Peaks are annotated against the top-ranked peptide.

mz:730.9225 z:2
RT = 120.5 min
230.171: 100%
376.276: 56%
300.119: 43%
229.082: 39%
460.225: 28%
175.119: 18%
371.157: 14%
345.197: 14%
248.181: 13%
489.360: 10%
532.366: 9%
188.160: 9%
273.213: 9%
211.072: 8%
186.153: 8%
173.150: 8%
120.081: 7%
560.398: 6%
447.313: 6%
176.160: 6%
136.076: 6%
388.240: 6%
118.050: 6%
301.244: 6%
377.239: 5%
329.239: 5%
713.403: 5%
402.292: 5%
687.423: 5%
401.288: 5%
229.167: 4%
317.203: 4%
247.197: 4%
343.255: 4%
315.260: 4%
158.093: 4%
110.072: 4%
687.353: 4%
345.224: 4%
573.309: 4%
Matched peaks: y1 +K(tmt) at 376.28, y3 +GV at 532.37, b1 +(tmt)-D at 345.20, b2 +D at 460.23, b3 +I at 573.31, b5 +GG at 687.35, a1 at 317.20, whole tag at 230.17
Proposed peptide: (tmt)-DDIGGLEGVK(tmt)
Est. probability: 0.99
Also possible: none
Modified residues: a TMT 6/10/11-plex tag on the N-terminus and a TMT 6/10/11-plex tag on K10 | Calculated mass: 1459.8288 Da | Mass error: +1.1 ppm | Cleavages seen: 6 of 9 | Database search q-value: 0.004 | Neutral mass: 1459.830 Da | Order not shown by the fragments: L6-E7, G8-V9

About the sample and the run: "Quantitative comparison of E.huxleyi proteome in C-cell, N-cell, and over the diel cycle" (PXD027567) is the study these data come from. Organism of origin: Emiliania huxleyi. The peptides come from proteins digested with trypsin. Instrument: Q Exactive HF; fragmentation: HCD.